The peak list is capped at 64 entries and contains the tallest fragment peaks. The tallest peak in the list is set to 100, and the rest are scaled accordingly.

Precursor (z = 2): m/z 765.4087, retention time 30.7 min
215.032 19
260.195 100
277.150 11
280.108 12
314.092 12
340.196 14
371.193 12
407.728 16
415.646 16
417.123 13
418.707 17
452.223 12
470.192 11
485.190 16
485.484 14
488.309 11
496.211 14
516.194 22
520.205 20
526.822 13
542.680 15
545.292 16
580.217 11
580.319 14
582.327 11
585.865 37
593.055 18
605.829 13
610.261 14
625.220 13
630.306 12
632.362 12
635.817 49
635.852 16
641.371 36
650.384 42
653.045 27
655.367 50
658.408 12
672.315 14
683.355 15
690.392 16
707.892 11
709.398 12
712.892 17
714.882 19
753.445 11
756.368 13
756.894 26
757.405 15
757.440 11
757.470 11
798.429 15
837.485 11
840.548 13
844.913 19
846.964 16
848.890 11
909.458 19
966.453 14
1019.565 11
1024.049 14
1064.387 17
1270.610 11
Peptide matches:
* DDEGVTRVGLLDIK, 99%
PTMs: none; Calculated mass: 1528.8097 Da; Mass error: -4.5 ppm; Explained intensity: 34%; Peptide ends: one end was not made by the enzyme; Stretches of unproven order: T6-R7, G9-L10, L11-D12, I13-K14
Labelled peaks:
260.195	y2
417.123	b4
488.309	y4
516.194	b5
585.865	y11 2+
635.817	b12 2+
641.371	y12-H2O 2+
650.384	y12 2+
658.408	y6
683.355	b13-H2O 2+
707.892	y13 2+
756.894	precursor-NH3 2+
757.470	y7
1270.610	b12

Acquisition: Spectra from timsTOF Pro.